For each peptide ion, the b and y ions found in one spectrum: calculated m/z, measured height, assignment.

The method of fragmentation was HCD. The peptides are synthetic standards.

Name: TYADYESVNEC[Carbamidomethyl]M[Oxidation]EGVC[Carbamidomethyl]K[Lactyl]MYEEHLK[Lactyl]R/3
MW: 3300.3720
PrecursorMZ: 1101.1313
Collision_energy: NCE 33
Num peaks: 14
175.12 87 y1
265.12 100 b2
336.16 28 b3
375.24 44 y2
451.18 33 b4
488.32 38 y3
625.38 57 y4
689.35 29 y9(2+)
754.42 43 y5
883.46 46 y6
1046.53 82 y7
1177.57 49 y8
1377.68 27 y9
1693.80 10 y12

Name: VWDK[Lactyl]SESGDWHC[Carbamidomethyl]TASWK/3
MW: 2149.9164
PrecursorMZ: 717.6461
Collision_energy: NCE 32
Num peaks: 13
147.11 100 y1
286.15 100 b2
301.15 8 b4(2+)
333.19 43 y2
401.18 20 b3
409.19 8 b6(2+)
420.22 38 y3
491.26 25 y4
538.73 8 b9(2+)
592.31 54 y5
752.34 5 y6
889.40 6 y7
1075.48 5 y8

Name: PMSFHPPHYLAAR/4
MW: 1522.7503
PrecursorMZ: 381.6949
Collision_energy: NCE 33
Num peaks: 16
175.12 77 y1
229.10 31 b2
246.16 22 y2
316.13 33 b3
317.19 100 y3
365.70 52 y6(2+)
414.23 31 y7(2+)
430.28 87 y4
462.76 27 y8(2+)
466.22 11 b8(2+)
593.34 87 y5
600.26 29 b5
675.33 10 b12(2+)
730.40 37 y6
827.45 40 y7
924.51 35 y8

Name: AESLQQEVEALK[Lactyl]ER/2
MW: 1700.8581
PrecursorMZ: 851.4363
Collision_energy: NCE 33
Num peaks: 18
175.12 28 y1
201.09 32 b2
288.12 45 b3
304.16 18 y2
401.20 6 b4
504.28 35 y3
529.26 9 b5
617.36 24 y4
657.32 3 b6
688.40 48 y5
786.36 5 b7
817.44 67 y6
916.51 66 y7
1045.55 74 y8
1173.61 100 y9
1301.67 53 y10
1414.75 6 y11
1501.79 10 y12

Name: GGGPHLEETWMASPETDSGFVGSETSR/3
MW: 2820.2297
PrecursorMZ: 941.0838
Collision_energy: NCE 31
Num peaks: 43
172.07 9 b3
175.12 36 y1
260.14 8 b6(2+)
262.15 7 y2
363.20 20 y3
368.19 2 y7(2+)
406.18 5 b5
439.70 3 b9(2+)
470.23 9 y9(2+)
492.24 37 y4
513.75 4 y10(2+)
532.74 8 b10(2+)
579.27 23 y5
621.78 4 y12(2+)
633.78 4 b12(2+)
636.29 93 y6
648.31 8 b7
677.30 1 b13(2+)
725.82 19 b14(2+)
734.83 64 y14(2+)
735.36 100 y7
777.35 20 b8
778.35 4 y15(2+)
840.87 5 b16(2+)
878.40 43 b9
882.43 34 y8
939.45 35 y9
970.41 2 b19(2+)
1026.49 32 y10
1064.48 39 b10
1141.51 40 y11
1195.52 24 b11
1208.53 10 y22(2+)
1242.56 40 y12
1266.56 24 b12
1280.55 4 b25(2+)
1325.59 4 y24(2+)
1353.59 25 b13
1371.60 6 y13
1450.64 4 b14
1468.66 52 y14
1555.69 10 y15
1626.72 6 y16

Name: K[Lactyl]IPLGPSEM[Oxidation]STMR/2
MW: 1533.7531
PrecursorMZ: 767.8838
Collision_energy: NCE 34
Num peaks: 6
175.12 20 y1
314.21 7 b2
411.26 100 b3
524.34 4 b4
581.37 34 b5
770.32 10 y6

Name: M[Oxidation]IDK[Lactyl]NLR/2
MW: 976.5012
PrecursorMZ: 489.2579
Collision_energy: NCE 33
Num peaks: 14
175.12 18 y1
261.13 4 b2
288.20 10 y2
301.68 1 y4(2+)
359.20 1 y5(2+)
376.15 3 b3
402.20 1 b6(2+)
402.25 16 y3
415.74 1 y6(2+)
576.27 1 b4
602.36 34 y4
690.31 1 b5
717.39 100 y5
830.47 17 y6

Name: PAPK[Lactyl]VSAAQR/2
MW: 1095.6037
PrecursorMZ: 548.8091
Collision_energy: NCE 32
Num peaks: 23
169.10 16 b2
175.12 7 y1
266.15 1 b3
283.17 1 b5(2+)
303.18 1 y2
362.21 1 b7(2+)
374.21 2 y3
397.72 1 b8(2+)
416.24 2 y7(2+)
445.25 2 y4
464.76 100 y8(2+)
466.27 2 b4
500.28 9 y9(2+)
532.28 17 y5
565.33 1 b5
631.35 24 y6
652.37 1 b6
723.40 1 b7
794.44 1 b8
831.47 8 y7
922.50 1 b9
928.52 27 y8
999.56 3 y9

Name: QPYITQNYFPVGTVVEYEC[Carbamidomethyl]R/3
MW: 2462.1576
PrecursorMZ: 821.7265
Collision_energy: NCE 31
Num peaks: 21
175.12 45 y1
226.12 13 b2
335.15 21 y2
464.19 7 y3
556.76 17 y9(2+)
603.31 4 b5
627.26 8 y4
728.35 21 y12(2+)
731.37 6 b6
756.30 16 y5
845.42 11 b7
855.37 10 y6
954.43 10 y7
981.46 100 y16(2+)
1038.00 2 y17(2+)
1055.48 6 y8
1112.50 21 y9
1155.55 13 b9
1308.63 10 y11
1408.69 2 b12
1455.69 9 y12

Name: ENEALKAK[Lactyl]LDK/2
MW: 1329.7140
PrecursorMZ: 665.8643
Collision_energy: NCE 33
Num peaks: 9
147.11 100 y1
244.09 31 b2
262.14 22 y2
373.14 32 b3
375.22 13 y3
444.17 16 b4
575.34 19 y4
601.34 2 y10(2+)
774.47 28 y6

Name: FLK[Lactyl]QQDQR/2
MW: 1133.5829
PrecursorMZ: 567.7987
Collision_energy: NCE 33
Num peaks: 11
175.12 17 y1
261.16 11 b2
303.18 74 y2
418.20 11 y3
437.72 16 y6(2+)
461.28 20 b3
494.26 5 y7(2+)
546.26 26 y4
674.32 71 y5
874.44 100 y6
987.52 12 y7

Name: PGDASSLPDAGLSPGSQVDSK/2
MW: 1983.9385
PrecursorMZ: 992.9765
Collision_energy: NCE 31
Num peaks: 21
147.11 26 y1
234.14 34 y2
270.11 50 b3
341.15 44 b4
428.18 19 b5
515.21 3 b6
628.29 15 b7
720.35 8 y7
725.35 3 b8
779.39 4 y16(2+)
817.41 100 y8
840.37 2 b9
904.44 6 y9
944.45 15 y20(2+)
968.43 17 b11
1017.52 55 y10
1074.54 29 y11
1145.58 14 y12
1322.62 4 b15
1357.66 100 y14
1470.74 11 y15

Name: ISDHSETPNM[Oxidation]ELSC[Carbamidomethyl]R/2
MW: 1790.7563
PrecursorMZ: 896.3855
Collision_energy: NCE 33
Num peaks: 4
175.12 100 y1
201.12 22 b2
316.15 18 b3
540.24 23 b5

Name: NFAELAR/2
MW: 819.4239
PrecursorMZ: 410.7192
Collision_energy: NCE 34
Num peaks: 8
175.12 49 y1
246.16 15 y2
262.12 8 b2
333.16 4 b3
359.24 39 y3
488.28 53 y4
559.32 100 y5
706.39 10 y6